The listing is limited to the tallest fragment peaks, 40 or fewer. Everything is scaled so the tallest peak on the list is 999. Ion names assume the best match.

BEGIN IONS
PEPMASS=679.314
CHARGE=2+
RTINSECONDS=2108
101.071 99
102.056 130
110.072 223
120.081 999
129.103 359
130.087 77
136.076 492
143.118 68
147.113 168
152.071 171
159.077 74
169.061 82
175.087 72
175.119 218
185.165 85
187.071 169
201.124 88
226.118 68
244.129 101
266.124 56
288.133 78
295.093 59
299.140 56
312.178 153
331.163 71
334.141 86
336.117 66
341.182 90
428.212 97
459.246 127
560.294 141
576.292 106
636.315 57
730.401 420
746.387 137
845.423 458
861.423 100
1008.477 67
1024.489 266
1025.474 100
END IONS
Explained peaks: no ion series assigned
Peptide candidates: unassigned
Precursor neutral mass: 1356.613 Da

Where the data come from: Species listed for the study: Anaerostipes caccae and Pseudoramibacter alactolyticus. Recorded for this sample: material: cells; time: mid-exponential phase. Cleaved with trypsin. Instrument used: Q Exactive. Fragmentation used: HCD.